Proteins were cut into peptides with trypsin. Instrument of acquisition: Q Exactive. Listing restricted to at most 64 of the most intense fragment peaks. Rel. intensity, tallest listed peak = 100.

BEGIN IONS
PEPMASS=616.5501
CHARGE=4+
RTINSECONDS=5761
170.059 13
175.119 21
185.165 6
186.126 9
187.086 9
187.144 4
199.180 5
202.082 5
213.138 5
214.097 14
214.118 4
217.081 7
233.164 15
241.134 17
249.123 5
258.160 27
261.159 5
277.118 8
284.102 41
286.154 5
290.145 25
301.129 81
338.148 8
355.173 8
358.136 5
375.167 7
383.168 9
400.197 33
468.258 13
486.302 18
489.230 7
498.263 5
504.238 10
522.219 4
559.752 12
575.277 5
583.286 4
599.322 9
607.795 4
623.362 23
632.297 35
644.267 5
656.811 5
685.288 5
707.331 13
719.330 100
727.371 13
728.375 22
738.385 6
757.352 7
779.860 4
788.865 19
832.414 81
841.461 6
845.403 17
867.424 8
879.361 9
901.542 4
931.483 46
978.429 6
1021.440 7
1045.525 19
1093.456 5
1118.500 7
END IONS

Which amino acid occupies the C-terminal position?
Arginine, written R.

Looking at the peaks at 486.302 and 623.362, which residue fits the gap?
The gap equals 137.060 and corresponds to histidine (H), which has a residue mass of 137.059.

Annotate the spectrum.
175.119: y1 +R | 486.302: y4 +PTL | 623.362: y5 +H | 738.385: y6 +D | 867.424: y7 +E | 498.263: y8^2 +K | 656.811: y11^2 +DSD | 707.331: y12^2 +T | 788.865: y13^2 +Y | 845.403: y14^2 +L | 286.154: b2 +WV | 186.126: y3-H2O^2 | 779.860: y13-H2O^2 | 355.173: b3-H2O | 644.267: b6-NH3 | 757.352: b7-NH3 | 258.160: a2

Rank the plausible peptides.
WVSSSNILYTDSDKEDHPTLR
Probability correct: 99%

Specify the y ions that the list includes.
y1, y4, y5, y6, y7, y8, y11, y12, y13 and y14.

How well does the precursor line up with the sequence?
Referenced to the computed m/z of 616.5501, the error is 0.0 ppm.

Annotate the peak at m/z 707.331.
The identity of the m/z 707.331 peak is y12^2: the last 12 residues (TDSDKEDHPTLR), charge 2+.